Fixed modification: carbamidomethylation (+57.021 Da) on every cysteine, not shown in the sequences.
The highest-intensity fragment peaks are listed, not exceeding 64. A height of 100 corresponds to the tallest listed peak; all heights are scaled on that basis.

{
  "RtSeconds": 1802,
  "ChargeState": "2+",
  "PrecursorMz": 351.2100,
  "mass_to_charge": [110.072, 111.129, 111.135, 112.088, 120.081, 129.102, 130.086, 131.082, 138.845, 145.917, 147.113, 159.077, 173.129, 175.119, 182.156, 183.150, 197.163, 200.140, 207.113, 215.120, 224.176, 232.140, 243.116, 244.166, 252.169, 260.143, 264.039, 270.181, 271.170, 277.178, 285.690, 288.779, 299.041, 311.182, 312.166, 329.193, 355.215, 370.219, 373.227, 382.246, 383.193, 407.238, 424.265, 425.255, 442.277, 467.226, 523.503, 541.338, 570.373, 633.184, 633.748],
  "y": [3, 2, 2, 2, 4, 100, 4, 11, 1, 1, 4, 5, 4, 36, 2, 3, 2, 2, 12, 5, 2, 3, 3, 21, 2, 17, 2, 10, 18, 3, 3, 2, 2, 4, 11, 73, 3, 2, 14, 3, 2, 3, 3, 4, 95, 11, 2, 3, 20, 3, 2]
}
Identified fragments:
y1	175.12
y2	232.14
y3	329.19
y4	442.28
y5	570.37
y5^2+	285.69
b2	260.14
b3	373.23
y3-18	311.18
y3-17	312.17
y4-18	424.27
y4-17	425.26
y5-17^2+	277.18
b2-17	243.12
b3-18	355.22
immonium R-17	112.09
ID: MKLPGR
ID confidence: 99%
Modified residues: none; Chemical formula: C30H56N10O7S; Precursor error: +0.0 ppm; Intensity explained: 53%; Bonds covered: 5 of 5; Precursor neutral mass: 700.405 Da; Order taken from the database: none

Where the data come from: Derived from Homo sapiens. Digestion: trypsin. Fragmentation was carried out by HCD.